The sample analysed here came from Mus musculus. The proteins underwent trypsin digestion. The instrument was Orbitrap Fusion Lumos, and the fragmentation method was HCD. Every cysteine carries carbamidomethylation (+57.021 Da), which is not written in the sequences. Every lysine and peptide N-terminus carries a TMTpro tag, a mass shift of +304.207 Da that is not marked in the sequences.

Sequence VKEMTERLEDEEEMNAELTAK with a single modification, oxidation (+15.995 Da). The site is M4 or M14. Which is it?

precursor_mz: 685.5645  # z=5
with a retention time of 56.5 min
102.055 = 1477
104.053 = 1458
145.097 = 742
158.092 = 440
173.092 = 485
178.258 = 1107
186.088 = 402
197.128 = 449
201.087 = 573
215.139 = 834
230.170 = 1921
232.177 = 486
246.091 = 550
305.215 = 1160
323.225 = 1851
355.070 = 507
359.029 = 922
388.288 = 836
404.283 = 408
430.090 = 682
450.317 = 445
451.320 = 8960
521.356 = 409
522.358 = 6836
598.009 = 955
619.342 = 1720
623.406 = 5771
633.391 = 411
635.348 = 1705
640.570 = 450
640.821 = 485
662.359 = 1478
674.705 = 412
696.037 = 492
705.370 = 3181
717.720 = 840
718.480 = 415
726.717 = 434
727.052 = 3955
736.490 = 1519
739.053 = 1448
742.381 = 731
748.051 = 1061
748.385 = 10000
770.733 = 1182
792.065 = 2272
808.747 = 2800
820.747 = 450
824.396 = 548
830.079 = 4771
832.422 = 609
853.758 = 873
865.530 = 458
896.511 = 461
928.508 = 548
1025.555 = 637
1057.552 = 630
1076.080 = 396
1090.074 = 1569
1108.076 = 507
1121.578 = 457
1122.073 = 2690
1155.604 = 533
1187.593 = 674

The peptide is VKEM[Oxidation]TERLEDEEEMNAELTAK, with the modification on M4. With the modification on M4 there is a fit to b(12)^3 at 705.370, b(13)^3 at 748.385 and b(13)^2 at 1122.073; with it on M14 there is not.

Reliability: confident
Interpreted peaks:
748.385 → b(13)^3
451.320 → y(1)
522.358 → y(2)
623.406 → y(3)
830.079 → b(15)^3
705.370 → b(12)^3
1122.073 → b(13)^2
792.065 → b(14)^3
619.342 → b(10)^3
736.490 → y(4)
662.359 → b(11)^3
102.055 → E immonium
104.053 → M immonium
305.215 → tag ion
853.758 → b(16)^3
215.139 → int LT
145.097 → int TA-CO
1187.593 → b(14)^2
1057.552 → b(12)^2
201.087 → int AE
246.091 → int MN
928.508 → b(10)^2
173.092 → int TA
865.530 → y(5)
197.128 → int LT-H2O
158.092 → int NA-CO
718.480 → y(4)-H2O
404.283 → b(1)
186.088 → int NA